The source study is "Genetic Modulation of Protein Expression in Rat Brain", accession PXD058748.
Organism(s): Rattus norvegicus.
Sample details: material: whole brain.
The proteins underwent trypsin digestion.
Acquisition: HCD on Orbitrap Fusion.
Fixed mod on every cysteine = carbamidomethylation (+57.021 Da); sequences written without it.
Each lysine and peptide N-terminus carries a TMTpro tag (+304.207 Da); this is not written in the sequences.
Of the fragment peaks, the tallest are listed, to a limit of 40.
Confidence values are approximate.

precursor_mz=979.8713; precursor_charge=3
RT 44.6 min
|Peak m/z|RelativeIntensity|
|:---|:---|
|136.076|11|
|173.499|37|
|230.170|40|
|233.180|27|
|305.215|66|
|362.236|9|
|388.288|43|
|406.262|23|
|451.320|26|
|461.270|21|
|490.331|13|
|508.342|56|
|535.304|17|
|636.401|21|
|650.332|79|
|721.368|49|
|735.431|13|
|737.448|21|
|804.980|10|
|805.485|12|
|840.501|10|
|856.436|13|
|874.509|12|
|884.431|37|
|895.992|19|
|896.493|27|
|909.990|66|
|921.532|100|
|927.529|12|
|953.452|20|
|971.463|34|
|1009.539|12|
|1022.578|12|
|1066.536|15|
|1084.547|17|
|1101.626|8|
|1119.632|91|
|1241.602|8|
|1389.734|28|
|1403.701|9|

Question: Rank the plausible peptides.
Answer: {"TEDAYSISSAGKPTPSTQGK": "99%"}

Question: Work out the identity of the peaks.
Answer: y1 = 451.320; y2 = 508.342; y3 = 636.401; y4 = 737.448; y6 = 921.532; y6^2 = 461.270; y7 = 1022.578; y8 = 1119.632; y10^2 = 804.980; y11^2 = 840.501; y13^2 = 927.529; b1 = 406.262; b2 = 535.304; b3 = 650.332; b4 = 721.368; b5 = 884.431; b6 = 971.463; b7 = 1084.547; b12^2 = 909.990; y2-H2O = 490.331; y8-H2O = 1101.626; b6-H2O = 953.452; b7-H2O = 1066.536; a5 = 856.436; immonium Y = 136.076; tag ion = 305.215; y10^2 13C = 805.485

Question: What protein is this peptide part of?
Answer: Coiled coil domain containing 88A (Ccdc88a, A0ABK0LW68), residues 1763 to 1782.

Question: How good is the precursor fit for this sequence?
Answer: Error in ppm: +0.3 (calculated m/z 979.8710).

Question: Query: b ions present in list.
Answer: b1, b2, b3, b4, b5, b6, b7 and b12.

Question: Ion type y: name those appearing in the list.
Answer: y1, y2, y3, y4, y6, y7, y8, y10, y11 and y13.